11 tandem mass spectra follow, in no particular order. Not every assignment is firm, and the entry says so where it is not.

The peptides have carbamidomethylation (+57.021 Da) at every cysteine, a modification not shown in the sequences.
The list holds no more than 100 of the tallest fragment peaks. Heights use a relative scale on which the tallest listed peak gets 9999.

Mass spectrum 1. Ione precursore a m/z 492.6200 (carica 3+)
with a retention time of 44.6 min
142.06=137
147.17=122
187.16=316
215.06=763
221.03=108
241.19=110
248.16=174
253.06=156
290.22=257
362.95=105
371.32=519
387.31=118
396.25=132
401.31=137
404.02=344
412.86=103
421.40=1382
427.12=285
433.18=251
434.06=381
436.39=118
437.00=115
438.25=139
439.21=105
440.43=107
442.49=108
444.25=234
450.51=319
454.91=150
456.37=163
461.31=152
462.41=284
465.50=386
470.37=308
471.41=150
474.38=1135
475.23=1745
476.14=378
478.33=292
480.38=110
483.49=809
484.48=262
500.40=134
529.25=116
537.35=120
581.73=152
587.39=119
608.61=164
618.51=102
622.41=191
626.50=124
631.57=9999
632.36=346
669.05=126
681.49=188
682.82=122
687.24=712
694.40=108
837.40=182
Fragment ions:
215.06  b(2)
421.40  y(12)+++
434.06  y(8)++
470.37  b(9)++
631.57  y(12)++
Candidate peptides: {"ITPGKIDTLGIYGK": "very likely, 95%"}
Calculated monoisotopic mass: 1474.8395 Da; Precursor mass error: -0.9 ppm; Residues the ladder does not order: I1-T2, P3-I6, D7-L9, G10-K14

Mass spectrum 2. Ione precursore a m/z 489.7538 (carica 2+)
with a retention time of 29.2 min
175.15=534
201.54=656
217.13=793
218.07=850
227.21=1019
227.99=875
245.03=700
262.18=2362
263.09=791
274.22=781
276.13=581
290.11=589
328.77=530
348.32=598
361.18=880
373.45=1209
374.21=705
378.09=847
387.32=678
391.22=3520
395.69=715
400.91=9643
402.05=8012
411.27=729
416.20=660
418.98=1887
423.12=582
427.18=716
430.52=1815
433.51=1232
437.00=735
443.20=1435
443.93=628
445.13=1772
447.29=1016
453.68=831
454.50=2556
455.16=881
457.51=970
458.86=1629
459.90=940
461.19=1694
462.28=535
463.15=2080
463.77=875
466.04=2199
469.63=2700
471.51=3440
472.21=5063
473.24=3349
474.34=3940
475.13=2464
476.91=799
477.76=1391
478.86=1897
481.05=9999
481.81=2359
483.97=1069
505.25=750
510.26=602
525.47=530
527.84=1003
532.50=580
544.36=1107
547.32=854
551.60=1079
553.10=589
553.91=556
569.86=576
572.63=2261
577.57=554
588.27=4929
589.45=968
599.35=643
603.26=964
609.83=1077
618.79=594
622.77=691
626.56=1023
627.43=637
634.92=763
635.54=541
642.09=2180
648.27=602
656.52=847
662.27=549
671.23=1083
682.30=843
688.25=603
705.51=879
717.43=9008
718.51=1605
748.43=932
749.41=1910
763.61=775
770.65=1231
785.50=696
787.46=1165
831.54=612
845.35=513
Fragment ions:
175.15  y(1)
245.03  b(2)-NH3
262.18  b(2)
274.22  y(2)
391.22  b(3)
474.34  y(4)
481.05  parent-H2O++
505.25  b(4)
588.27  y(5) or b(5)-H2O
688.25  b(6)-NH3
717.43  y(6)
718.51  y(6) iso1
831.54  y(7)
Candidate peptides: {"FNENTVVR": "near certain, 99%"}
Calculated monoisotopic mass: 977.4930 Da; Precursor mass error: +0.0 ppm; Residues the ladder does not order: T5-V6

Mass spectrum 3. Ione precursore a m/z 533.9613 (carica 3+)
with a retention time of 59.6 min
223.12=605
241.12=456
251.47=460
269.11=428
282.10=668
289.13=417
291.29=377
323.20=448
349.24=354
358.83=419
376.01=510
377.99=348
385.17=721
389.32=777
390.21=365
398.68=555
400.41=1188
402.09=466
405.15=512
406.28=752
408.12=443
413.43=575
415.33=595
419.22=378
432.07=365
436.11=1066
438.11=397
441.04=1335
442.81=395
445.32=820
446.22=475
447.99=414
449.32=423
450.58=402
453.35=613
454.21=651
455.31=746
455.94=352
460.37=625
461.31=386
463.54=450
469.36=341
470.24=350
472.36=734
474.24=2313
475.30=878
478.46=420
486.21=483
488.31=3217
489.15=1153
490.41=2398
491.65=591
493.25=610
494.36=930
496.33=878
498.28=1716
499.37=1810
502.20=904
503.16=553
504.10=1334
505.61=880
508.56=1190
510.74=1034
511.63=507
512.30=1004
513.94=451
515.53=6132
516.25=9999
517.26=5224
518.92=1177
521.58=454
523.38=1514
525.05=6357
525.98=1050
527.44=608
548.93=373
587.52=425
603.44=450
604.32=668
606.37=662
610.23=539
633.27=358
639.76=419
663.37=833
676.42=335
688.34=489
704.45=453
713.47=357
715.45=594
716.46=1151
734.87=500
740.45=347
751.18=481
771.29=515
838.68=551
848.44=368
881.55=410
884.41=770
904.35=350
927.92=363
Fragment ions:
389.32  y(3)
488.31  y(4)
489.15  y(4) iso1
490.41  b(10)-H2O++
499.37  b(10)++
603.44  y(5)
716.46  y(6)
771.29  b(8)
884.41  b(9)
Candidate peptides: {"GIGTNEQAIIDVLTR": "very likely, 90%"}
Calculated monoisotopic mass: 1598.8628 Da; Precursor mass error: -0.4 ppm; Residues the ladder does not order: G1-A8, L13-R15

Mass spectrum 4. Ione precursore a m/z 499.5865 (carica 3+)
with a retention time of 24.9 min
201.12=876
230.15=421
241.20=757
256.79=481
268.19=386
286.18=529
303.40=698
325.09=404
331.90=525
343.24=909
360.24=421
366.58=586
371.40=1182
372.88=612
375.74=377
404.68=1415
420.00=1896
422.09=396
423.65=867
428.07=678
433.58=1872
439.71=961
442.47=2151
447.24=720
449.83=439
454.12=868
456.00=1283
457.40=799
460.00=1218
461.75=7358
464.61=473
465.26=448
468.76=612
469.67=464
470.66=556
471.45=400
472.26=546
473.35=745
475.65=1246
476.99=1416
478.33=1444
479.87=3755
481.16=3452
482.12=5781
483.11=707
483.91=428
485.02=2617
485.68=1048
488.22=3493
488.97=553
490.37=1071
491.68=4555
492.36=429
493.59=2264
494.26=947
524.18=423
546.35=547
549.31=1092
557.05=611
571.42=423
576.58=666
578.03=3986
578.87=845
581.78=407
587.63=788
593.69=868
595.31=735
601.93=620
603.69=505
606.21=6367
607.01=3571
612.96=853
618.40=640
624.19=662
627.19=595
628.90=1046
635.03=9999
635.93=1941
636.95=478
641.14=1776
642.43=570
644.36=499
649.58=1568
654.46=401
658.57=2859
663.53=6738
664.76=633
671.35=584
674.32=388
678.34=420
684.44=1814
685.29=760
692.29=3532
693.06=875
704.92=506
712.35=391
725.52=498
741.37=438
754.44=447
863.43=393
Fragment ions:
343.24  b(6)
371.40  y(6)++
404.68  y(12)+++
461.75  y(15)+++
485.02  b(13)++
491.68  y(9)++
493.59  parent-H2O+++
549.31  y(10)++
578.03  y(11)++
606.21  y(12)++
635.03  y(13)++
642.43  y(5)
663.53  y(14)++
692.29  y(15)++
741.37  y(6)
Candidate peptides: {"GGGGGGGDGSPVLPEKR": "near certain, 99%"}
Calculated monoisotopic mass: 1495.7379 Da; Precursor mass error: -0.2 ppm; From protein: ARF like GTPase 6 interacting protein 6 (ARL6IP6, A0A8I3NH78); Location: 74-90; Residues the ladder does not order: G9-P11, P14-R17

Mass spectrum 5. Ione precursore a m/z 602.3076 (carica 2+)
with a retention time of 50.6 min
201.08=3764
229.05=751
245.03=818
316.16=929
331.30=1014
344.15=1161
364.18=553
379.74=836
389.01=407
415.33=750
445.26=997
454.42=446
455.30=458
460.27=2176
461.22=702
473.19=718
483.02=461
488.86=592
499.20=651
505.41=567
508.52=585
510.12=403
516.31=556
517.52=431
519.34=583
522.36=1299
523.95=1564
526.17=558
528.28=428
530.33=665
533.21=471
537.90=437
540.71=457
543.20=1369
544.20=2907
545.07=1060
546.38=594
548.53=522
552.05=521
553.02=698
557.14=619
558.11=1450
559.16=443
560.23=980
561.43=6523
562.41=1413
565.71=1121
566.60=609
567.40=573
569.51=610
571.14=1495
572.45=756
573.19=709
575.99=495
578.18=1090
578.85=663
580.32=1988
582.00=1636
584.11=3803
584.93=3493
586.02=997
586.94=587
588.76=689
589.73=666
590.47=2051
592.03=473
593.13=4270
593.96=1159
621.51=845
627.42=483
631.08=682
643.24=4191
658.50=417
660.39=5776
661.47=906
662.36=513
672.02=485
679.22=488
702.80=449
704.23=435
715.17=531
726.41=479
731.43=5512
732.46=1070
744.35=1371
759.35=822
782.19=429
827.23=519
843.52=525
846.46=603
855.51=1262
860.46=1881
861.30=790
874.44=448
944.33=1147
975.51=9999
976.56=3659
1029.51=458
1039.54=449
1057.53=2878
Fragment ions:
201.08  a(2)
229.05  b(2)
316.16  a(3)
331.30  y(3)
344.15  b(3)
445.26  a(4)
460.27  y(4)
461.22  y(4) iso1
473.19  b(4)
526.17  b(5)-H2O
544.20  b(5)
545.07  b(5) iso1
561.43  y(5)
562.41  y(5) iso1
593.13  parent-H2O++
643.24  b(6)
660.39  y(6)
661.47  y(6) iso1
726.41  b(7)-H2O
731.43  y(7)
732.46  y(7) iso1
744.35  b(7)
843.52  y(8)-NH3
860.46  y(8)
861.30  y(8) iso1
944.33  b(9)
975.51  y(9)
976.56  y(9) iso1
1029.51  a(10)
1039.54  b(10)-H2O
1057.53  b(10)
Candidate peptides: {"DIDEAVTEALK": "near certain, 99%"}
Calculated monoisotopic mass: 1202.6030 Da; Precursor mass error: -2.0 ppm; From protein: Glutathione hydrolase (GGT1, A0A8P0P4U8); Location: 653-663; Residues the ladder does not order: D1-I2

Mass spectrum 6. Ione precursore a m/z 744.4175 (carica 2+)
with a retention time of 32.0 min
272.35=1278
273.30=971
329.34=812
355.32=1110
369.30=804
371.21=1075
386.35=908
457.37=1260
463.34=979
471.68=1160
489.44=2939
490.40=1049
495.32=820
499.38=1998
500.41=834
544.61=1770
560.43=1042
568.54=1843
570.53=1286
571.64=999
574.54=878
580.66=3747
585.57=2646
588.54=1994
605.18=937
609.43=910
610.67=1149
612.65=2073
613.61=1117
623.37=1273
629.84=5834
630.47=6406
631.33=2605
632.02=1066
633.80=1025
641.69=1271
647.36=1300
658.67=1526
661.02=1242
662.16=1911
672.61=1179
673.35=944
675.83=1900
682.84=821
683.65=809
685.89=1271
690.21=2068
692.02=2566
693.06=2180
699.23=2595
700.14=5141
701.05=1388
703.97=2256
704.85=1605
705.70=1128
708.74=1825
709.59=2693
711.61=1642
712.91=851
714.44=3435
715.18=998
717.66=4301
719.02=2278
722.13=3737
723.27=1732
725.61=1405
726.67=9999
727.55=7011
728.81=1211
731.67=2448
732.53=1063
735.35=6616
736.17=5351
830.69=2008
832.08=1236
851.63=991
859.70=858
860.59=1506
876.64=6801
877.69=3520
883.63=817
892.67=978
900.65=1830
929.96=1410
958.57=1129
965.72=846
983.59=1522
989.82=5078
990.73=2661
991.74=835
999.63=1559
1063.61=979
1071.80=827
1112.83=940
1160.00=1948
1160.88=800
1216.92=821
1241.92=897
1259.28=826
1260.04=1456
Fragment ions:
272.35  y(2)
329.34  b(3)
369.30  b(4)-NH3
386.35  b(4)
499.38  b(5)
500.41  b(5) iso1
580.66  y(10)++
585.57  y(5)
612.65  b(6)
629.84  y(11)++
735.35  parent-H2O++
876.64  y(7)
877.69  y(7) iso1
989.82  y(8)
990.73  y(8) iso1
1071.80  b(10)-NH3
1160.00  y(10)
1160.88  y(10) iso1
1216.92  b(11)
Candidate peptides: {"TQVGLIQYANKPR": "likely, 80%"}

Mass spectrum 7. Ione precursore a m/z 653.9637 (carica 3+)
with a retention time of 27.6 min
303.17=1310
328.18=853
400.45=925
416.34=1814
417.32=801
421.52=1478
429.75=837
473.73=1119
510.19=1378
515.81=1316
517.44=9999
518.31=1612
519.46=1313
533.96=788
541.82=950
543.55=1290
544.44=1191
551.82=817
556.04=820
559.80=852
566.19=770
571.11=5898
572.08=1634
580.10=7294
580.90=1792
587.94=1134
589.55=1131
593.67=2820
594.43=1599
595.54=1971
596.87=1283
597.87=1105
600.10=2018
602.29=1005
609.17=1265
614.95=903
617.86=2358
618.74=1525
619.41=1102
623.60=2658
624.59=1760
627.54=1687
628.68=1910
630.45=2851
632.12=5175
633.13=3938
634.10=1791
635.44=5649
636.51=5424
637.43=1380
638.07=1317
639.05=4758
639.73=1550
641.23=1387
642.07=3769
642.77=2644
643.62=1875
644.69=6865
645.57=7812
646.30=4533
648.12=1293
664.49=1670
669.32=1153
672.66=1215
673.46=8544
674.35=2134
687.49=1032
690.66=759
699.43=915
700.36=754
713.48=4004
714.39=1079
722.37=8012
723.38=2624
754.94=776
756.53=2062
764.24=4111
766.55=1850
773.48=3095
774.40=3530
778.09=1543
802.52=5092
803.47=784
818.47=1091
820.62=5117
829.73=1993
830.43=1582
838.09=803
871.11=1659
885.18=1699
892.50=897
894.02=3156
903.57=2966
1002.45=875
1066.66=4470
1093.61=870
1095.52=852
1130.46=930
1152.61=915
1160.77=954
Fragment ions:
303.17  y(2)
416.34  y(3)
429.75  b(10)++
515.81  b(12)++
517.44  y(4)
518.31  y(4) iso1
551.82  y(11)++
580.10  b(14)++ or y(12)++
638.07  y(13)++
644.69  b(15)++
648.12  parent-H2O+++
669.32  b(8)-NH3
673.46  y(6)
674.35  y(6) iso1
722.37  b(17)++
802.52  y(7)
803.47  y(7) iso1
829.73  b(19)++
Candidate peptides: {"RADGGDGGDGGDGAEGVTLQR": "near certain, 99%"}
Calculated monoisotopic mass: 1958.8678 Da; Precursor mass error: +0.7 ppm; Residues the ladder does not order: R1-G8, D9-G10, G11-D12, G13-A14, G16-V17, Q20-R21

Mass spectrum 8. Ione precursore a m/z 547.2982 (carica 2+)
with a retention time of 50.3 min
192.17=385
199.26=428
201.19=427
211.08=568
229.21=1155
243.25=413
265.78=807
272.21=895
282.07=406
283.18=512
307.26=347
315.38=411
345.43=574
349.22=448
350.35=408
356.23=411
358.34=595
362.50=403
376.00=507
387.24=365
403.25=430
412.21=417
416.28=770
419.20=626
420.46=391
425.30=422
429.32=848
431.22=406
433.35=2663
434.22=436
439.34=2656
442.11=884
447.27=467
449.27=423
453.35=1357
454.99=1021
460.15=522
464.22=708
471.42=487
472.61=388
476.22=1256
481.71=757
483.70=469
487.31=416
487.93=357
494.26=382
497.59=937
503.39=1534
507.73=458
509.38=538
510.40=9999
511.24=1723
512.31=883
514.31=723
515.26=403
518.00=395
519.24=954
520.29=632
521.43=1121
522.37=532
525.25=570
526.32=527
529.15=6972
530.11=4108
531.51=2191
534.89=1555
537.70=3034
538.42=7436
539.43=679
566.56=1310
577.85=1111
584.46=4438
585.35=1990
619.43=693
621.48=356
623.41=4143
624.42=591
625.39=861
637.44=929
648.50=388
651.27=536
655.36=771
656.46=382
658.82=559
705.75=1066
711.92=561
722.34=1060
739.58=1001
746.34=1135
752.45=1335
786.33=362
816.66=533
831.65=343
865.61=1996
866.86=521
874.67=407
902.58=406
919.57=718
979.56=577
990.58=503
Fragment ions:
201.19  a(2)
229.21  b(2)
358.34  b(3)
433.35  y(7)++
453.35  b(4)-H2O
471.42  b(4)
510.40  y(4)
511.24  y(4) iso1
538.42  parent-H2O++
584.46  b(5)
585.35  b(5) iso1
623.41  y(5)
624.42  y(5) iso1
865.61  y(7)
919.57  b(8)
Candidate peptides: {"IDEIIFSTR": "very likely, 85%"}
Calculated monoisotopic mass: 1092.5815 Da; Precursor mass error: +0.3 ppm; Residues the ladder does not order: I1-D2, F6-T8

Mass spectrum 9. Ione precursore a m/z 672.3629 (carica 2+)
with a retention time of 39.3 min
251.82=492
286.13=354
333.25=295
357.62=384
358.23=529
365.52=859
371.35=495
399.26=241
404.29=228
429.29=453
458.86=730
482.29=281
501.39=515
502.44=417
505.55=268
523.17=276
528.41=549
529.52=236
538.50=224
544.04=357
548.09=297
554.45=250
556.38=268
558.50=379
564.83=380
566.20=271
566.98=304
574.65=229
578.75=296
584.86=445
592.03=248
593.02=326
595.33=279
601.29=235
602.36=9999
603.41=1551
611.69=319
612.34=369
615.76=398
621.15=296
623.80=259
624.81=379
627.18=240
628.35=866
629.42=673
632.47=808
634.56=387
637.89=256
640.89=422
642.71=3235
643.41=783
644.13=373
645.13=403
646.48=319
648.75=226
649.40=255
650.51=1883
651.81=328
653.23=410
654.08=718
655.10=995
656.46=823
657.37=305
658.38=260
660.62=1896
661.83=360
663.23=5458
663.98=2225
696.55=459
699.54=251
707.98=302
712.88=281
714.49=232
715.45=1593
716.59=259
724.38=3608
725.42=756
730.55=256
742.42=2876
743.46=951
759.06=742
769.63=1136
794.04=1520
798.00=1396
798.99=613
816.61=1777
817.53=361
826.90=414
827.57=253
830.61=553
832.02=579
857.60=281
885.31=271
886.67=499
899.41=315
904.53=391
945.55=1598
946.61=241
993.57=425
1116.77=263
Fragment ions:
286.13  b(3)
333.25  y(3)
371.35  a(4)
399.26  b(4)
404.29  y(4)
602.36  y(6)
603.41  y(6) iso1
663.23  parent-H2O++
715.45  y(7)
716.59  y(7) iso1
724.38  b(7)-H2O
725.42  b(7)-H2O iso1
742.42  b(7)
743.46  b(7) iso1
816.61  y(8)
817.53  y(8) iso1
945.55  y(9)
946.61  y(9) iso1
993.57  b(10)-H2O
Candidate peptides: {"VADLETIPTATGR": "near certain, 99%"}
Calculated monoisotopic mass: 1342.7092 Da; Precursor mass error: +1.5 ppm; Residues the ladder does not order: V1-D3, P8-T9, T11-R13

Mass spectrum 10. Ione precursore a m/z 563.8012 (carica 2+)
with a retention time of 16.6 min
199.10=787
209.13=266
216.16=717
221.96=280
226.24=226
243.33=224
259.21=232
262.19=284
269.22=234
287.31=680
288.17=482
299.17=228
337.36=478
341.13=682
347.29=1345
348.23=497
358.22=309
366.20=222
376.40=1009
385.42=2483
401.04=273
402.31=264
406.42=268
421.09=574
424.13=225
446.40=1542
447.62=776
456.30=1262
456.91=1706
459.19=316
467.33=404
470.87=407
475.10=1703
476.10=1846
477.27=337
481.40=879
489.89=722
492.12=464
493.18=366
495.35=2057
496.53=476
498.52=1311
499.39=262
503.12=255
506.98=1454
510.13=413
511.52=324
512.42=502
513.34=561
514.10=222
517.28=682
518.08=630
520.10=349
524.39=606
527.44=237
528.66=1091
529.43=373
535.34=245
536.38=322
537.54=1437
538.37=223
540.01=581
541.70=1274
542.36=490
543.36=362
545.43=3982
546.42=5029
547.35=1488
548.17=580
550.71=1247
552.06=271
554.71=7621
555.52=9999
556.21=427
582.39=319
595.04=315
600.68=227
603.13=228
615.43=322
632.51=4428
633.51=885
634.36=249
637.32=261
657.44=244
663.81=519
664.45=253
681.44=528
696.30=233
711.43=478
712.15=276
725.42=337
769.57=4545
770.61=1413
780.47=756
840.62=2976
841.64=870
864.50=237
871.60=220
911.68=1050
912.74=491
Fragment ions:
199.10  b(2)-NH3
216.16  b(2)
269.22  b(3)-H2O
287.31  b(3)
347.29  y(3)
358.22  b(4)
376.40  y(7)-H2O++
385.42  y(7)++
446.40  y(4)
456.30  y(9)++
495.35  b(5)
496.53  b(5) iso1
506.98  y(10)++
527.44  y(5)-H2O
545.43  y(5)
554.71  parent-H2O++
582.39  b(6)
615.43  y(6)-NH3
632.51  y(6)
633.51  y(6) iso1
664.45  b(7)-NH3
681.44  b(7)
769.57  y(7)
770.61  y(7) iso1
780.47  b(8)
840.62  y(8)
841.64  y(8) iso1
911.68  y(9)
912.74  y(9) iso1
Candidate peptides: {"NTAAHSVVATR": "near certain, 99%"}
Calculated monoisotopic mass: 1125.5891 Da; Precursor mass error: -1.1 ppm; Residues the ladder does not order: A9-R11

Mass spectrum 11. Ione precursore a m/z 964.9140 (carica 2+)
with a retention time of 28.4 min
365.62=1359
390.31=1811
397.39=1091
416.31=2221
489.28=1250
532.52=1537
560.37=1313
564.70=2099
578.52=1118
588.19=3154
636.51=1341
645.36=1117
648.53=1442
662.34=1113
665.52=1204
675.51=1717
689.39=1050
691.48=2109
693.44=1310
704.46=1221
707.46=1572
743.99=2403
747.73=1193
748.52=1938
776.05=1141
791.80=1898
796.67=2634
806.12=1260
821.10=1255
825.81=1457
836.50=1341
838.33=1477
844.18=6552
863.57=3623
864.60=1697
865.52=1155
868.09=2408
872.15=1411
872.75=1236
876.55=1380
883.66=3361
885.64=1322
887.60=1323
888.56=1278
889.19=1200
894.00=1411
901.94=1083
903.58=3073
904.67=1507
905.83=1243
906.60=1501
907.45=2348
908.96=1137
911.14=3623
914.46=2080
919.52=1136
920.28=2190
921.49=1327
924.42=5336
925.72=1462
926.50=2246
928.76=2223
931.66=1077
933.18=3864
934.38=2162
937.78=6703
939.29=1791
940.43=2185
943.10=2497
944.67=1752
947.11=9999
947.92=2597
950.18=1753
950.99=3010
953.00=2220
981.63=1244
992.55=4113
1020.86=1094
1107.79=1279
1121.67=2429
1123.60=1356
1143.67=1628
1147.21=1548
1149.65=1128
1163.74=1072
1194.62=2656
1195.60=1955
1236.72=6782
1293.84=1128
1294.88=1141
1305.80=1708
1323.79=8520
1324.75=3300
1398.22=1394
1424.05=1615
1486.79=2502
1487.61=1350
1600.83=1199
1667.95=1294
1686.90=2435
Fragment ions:
390.31  y(4)
532.52  y(6)
578.52  a(5)
665.52  a(6)
675.51  b(6)-H2O
693.44  b(6)
743.99  y(14)++
748.52  y(8)
844.18  y(16)++
863.57  y(9)
864.60  y(9) iso1
919.52  b(8)-H2O
937.78  b(8)
992.55  y(10)
1121.67  y(11)
1163.74  b(10)-H2O
1236.72  y(12)
1323.79  y(13)
1324.75  y(13) iso1
1486.79  y(14)
1487.61  y(14) iso1
1667.95  b(16)
1686.90  y(16)
Candidate peptides: {"LESLYSDEEDESAAGADK": "near certain, 99%"}
Calculated monoisotopic mass: 1927.8171 Da; Precursor mass error: -1.9 ppm; Residues the ladder does not order: L1-E2, S3-L4, E11-S12, G15-A16, D17-K18

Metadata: Sample organism: Canis lupus familiaris. Experimental condition: treatment: GST-galectin 8 pull-down; extract: apical biotinylation and two-step affinity purification. Proteolytic enzyme: trypsin. Instrument: LTQ Orbitrap Elite, CID. Fragments were measured at unit resolution, so match them within 0.5 m/z.